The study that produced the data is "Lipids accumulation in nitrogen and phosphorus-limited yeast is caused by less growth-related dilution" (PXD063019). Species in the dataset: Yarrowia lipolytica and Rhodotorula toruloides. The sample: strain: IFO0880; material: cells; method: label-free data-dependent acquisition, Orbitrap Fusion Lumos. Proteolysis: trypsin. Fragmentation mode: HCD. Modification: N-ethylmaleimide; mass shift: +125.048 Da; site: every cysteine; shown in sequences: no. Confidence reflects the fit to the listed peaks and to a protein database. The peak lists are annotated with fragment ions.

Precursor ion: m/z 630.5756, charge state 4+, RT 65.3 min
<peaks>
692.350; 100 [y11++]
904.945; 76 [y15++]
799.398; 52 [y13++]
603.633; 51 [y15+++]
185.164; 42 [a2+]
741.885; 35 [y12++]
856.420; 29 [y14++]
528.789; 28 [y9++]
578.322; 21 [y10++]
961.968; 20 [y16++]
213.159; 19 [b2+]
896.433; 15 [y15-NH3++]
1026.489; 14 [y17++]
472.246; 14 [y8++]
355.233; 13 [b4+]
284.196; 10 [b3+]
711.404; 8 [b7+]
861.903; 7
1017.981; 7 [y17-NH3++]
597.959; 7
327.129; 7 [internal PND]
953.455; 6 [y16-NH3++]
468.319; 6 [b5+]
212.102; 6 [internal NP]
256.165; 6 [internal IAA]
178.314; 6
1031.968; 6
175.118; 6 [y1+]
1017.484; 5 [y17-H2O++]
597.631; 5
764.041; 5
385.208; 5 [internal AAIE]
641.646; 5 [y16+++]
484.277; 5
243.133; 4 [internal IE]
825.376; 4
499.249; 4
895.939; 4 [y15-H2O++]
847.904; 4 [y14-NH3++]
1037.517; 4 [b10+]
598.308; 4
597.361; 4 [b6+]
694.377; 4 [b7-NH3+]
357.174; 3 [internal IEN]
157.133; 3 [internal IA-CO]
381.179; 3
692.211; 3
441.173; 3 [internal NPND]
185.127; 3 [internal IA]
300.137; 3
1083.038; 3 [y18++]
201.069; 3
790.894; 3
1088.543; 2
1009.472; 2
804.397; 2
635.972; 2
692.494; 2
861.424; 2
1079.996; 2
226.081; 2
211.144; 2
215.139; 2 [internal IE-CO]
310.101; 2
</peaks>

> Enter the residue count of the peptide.
Residue count: 22.

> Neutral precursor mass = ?
2518.273 Da, the result of (m/z minus 1.00728) times 4.

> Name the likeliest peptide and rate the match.
#1 VIAAIENPNDVCVISARPYGHR, 99%

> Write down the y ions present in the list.
y1, y8, y9, y10, y11, y12, y13, y14, y15, y16, y17 and y18.